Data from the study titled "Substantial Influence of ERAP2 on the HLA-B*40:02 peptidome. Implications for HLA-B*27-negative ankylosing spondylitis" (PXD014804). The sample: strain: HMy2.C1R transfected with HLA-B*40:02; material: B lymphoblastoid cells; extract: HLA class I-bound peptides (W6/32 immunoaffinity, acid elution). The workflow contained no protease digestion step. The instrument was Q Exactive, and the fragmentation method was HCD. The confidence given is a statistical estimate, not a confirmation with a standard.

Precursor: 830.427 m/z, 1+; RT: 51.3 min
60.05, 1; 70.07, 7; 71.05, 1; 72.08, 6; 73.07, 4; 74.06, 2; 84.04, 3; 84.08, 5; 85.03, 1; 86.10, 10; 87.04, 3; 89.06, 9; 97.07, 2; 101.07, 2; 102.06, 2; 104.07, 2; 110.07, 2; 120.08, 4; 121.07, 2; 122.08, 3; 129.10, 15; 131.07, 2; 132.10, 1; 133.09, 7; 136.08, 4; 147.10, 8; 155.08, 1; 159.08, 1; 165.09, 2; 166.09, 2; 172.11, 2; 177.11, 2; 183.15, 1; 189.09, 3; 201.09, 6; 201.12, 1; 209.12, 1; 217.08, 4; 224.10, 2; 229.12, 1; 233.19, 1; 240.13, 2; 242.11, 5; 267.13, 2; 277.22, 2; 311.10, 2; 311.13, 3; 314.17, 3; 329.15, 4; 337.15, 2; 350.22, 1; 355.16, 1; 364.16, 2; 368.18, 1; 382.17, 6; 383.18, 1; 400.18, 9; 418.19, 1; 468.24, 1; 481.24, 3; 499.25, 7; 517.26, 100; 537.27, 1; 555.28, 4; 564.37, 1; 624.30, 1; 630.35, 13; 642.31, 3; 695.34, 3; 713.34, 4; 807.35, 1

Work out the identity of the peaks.
517.26 (y6), 630.35 (y7 +L), 201.09 (b2 +AE), 314.17 (b3 +L), 468.24 (b5 +PG), 555.28 (b6 +S), 642.31 (b7 +S), 713.34 (b8 +A), 499.25 (y6-H2O), 537.27 (b6-H2O), 624.30 (b7-H2O), 695.34 (b8-H2O), 155.08 (PG internal), 159.08 (SA internal), 224.10 (PGS-H2O internal), 242.11 (PGS internal), 329.15 (PGSS internal), 400.18 (PGSSA internal), 60.05 (S immonium), 70.07 (P immonium), 72.08 (V immonium), 84.04 (E-H2O immonium), 86.10 (L/I immonium), 102.06 (E immonium)

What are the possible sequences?
* AELPGSSAV | 99%

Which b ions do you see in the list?
b2, b3, b5, b6, b7 and b8.

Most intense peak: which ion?
m/z 517.26 is due to y6, that is, the last 6 residues (PGSSAV), charge 1+.